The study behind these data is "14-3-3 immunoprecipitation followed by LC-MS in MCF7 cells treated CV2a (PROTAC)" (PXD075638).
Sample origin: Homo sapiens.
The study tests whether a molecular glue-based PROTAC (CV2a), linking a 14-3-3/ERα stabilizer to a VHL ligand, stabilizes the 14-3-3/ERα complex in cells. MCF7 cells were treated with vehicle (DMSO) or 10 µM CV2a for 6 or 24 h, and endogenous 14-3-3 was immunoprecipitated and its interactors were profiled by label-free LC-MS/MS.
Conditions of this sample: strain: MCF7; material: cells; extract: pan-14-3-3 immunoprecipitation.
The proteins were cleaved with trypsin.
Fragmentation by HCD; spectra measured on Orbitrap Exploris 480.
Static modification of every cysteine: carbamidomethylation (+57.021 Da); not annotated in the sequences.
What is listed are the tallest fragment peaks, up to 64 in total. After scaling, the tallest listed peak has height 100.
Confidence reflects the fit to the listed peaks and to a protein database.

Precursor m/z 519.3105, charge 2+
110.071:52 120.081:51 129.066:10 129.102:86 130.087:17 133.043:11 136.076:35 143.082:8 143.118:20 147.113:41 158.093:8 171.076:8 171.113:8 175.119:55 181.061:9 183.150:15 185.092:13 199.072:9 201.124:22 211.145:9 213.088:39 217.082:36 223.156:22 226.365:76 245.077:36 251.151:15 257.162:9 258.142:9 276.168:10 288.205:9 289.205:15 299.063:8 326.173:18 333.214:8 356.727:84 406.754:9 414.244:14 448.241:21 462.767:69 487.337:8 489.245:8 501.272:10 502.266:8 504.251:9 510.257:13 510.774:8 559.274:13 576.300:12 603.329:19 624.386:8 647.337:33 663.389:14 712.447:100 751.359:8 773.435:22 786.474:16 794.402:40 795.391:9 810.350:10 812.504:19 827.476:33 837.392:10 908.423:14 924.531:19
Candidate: LPDPQALKR, 0.98
Mods: none | Chemical formula: C46H80N14O13 | Calculated mass: 1036.6029 Da | Backbone bonds with an ion: 5 of 8 | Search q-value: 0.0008 | Specificity: one end was not made by the enzyme | Stretches of unproven order: P4-Q5, A6-K8
Marked peaks: 175.119 [y1], 487.337 [y4], 712.447 [y6], 356.727 [y6^2], 827.476 [y7], 414.244 [y7^2], 924.531 [y8], 462.767 [y8^2], 211.145 [b2], 326.173 [b3], 158.093 [y1-NH3], 183.150 [a2]